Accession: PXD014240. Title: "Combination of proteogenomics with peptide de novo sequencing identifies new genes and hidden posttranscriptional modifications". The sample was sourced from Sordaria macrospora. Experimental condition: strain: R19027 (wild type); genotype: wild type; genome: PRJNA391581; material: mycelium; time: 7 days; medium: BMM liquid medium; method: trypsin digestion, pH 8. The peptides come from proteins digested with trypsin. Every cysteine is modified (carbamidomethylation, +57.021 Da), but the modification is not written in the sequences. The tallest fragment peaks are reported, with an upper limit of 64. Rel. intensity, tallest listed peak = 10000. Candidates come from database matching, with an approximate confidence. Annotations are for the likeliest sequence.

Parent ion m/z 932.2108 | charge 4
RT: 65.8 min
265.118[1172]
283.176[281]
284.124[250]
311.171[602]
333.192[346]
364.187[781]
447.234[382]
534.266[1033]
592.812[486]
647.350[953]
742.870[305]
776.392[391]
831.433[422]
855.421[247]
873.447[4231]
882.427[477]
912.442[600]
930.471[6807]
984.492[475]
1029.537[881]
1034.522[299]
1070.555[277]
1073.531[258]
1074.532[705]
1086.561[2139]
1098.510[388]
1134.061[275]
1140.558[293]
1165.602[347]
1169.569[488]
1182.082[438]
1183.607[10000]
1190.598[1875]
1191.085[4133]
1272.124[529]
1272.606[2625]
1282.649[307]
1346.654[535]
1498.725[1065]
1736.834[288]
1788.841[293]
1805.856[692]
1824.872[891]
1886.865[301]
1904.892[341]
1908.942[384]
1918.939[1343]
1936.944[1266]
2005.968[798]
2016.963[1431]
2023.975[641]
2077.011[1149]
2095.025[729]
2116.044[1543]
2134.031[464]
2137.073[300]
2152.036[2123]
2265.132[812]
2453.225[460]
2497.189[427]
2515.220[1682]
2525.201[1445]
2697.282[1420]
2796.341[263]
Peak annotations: 333.192 [y2 +WK] | 447.234 [y3 +N] | 534.266 [y4 +S] | 647.350 [y5 +L] | 776.392 [y6 +E] | 873.447 [y7 +P] | 930.471 [y8 +G] | 1029.537 [y9 +V] | 1086.561 [y10 +G] | 1183.607 [y11 +P] | 1346.654 [y12 +Y] | 265.118 [b2 +TY] | 364.187 [b3 +V] | 984.492 [b8] | 1169.569 [b10 +GQ] | 1282.649 [b11 +I] | 1498.725 [b13 +TD] | 1736.834 [b15 +TH] | 912.442 [b16(2+) +S] | 1936.944 [b17 +I] | 2023.975 [b18 +S] | 2095.025 [b19 +A] | 2152.036 [b20 +G] | 2265.132 [b21 +L] | 1190.598 [b22(2+) +D] | 1272.124 [b23(2+) +Y] | 2697.282 [b25 +PG] | 2796.341 [b26 +V] | 1165.602 [y11-H2O] | 1805.856 [b16-H2O] | 1918.939 [b17-H2O] | 2005.968 [b18-H2O] | 2077.011 [b19-H2O] | 2134.031 [b20-H2O] | 1182.082 [b22-NH3(2+)] | 2525.201 [b23-H2O] | 284.124 [internal-GPE] | 311.171 [internal-PGVG]
Best hit: TYVLQNQHGQITDTHSISAGLDYPGVGPELSNWK
Confidence: firm, 99%
Mods: none; Molecular formula: C165H249N45O54; Calculated mass: 3724.8122 Da; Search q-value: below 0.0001; Protein: Tryptophan synthase (SMACR_08139, A0A8S8ZDN7); Location: 589-622; Organism: Sordaria macrospora; Measured neutral mass: 3724.814 Da; Residues whose order the peaks leave open: T1-Y2, L4-H8, G9-Q10, T12-D13, T14-H15, W33-K34